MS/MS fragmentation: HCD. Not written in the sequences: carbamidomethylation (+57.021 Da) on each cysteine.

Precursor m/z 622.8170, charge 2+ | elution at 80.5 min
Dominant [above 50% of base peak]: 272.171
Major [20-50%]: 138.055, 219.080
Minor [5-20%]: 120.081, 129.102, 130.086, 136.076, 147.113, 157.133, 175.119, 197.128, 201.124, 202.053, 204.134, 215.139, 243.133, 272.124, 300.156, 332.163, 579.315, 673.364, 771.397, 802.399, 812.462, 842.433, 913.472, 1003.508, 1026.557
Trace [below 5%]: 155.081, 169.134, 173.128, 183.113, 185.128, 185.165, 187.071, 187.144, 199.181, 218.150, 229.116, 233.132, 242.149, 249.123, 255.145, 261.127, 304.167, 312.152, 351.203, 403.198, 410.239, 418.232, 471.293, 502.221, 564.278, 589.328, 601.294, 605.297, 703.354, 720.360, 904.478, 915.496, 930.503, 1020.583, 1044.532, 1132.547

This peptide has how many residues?
A total of 12 residues.

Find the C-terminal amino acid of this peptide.
Arginine (R).

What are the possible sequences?
AM(ox)IAAGLVDDPR
ID confidence: 99%

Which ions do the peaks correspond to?
y2 (272.171) | b2 (219.080) | y8 (842.433) | y9 (913.472) | y1 (175.119) | y7 (771.397) | b3 (332.163) | y10 (1026.557) | int. IA-28 (157.133) | b4 (403.198) | y2-17 (255.145) | y5 (601.294) | int. IA (185.128) | b2-64 (155.081) | int. M(ox)I-28 (233.132) | b5-64 (410.239) | int. M(ox)I (261.127) | y4 (502.221) | a3 (304.167) | int. AGL (242.149)

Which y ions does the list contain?
y1, y2, y4, y5, y7, y8, y9 and y10.